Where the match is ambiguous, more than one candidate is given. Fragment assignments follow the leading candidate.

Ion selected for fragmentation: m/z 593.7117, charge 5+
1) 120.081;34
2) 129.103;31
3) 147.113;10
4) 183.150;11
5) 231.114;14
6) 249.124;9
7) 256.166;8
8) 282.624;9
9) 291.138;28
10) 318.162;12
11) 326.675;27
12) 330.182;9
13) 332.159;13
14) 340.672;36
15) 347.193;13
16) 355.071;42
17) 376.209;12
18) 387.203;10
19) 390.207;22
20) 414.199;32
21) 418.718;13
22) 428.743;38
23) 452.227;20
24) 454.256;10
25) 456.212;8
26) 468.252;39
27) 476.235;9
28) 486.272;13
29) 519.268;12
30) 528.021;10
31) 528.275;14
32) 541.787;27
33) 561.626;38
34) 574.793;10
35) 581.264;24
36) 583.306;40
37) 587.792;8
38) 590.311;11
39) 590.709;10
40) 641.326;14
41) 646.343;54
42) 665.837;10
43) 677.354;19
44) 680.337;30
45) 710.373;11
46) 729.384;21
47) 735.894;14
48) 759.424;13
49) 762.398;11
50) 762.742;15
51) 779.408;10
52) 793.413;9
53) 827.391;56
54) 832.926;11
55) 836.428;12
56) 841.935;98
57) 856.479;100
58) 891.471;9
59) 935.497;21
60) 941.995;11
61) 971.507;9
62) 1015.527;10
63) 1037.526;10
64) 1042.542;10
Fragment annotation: 120.081 F immonium, 129.103 y(1)-H2O, 147.113 y(1), 231.114 int. FT-H2O, 249.124 int. FT, 256.166 int. VVG, 282.624 b(5)-NH3 2+, 291.138 b(5) 2+, 332.159 b(6)-NH3 2+, 340.672 b(6) 2+, 347.193 y(3), 390.207 b(7) 2+, 418.718 b(8) 2+, 428.743 y(8) 2+, 452.227 b(4), 456.212 int. PDKD, 468.252 b(9) 2+, 476.235 y(4), 541.787 b(10) 2+, 561.626 y(16) 3+, 581.264 b(5), 583.306 b(11)-H2O 2+, 590.311 precursor-NH3 5+, 641.326 int. PDKDGK, 646.343 y(6), 677.354 y(19) 3+, 680.337 b(6), 710.373 y(20) 3+, 729.384 y(21) 3+, 735.894 y(14) 2+, 759.424 y(7), 779.408 b(7), 793.413 y(15) 2+, 832.926 y(16)-H2O 2+, 836.428 b(8), 841.935 y(16) 2+, 856.479 y(8), 891.471 y(17) 2+, 935.497 b(9), 941.995 y(18) 2+, 971.507 y(9), 1015.527 y(19) 2+, 1042.542 y(10)
Top hit: KEGHEVVGVFTVPDKDGKADPLGLEAEK
Est. probability: 99%
Elemental formula: C131H210N34O44
Precursor mass error: -0.6 ppm
Explained intensity: 74%
Bonds covered: 19 of 27
Protein's organism: Homo sapiens
Observed mass: 2963.522 Da
Stretches of unproven order: K1-H4, K15-K18, G23-L24, A26-E27

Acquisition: Sample from Homo sapiens. Proteins were cut into peptides with trypsin. MS/MS fragmentation: HCD.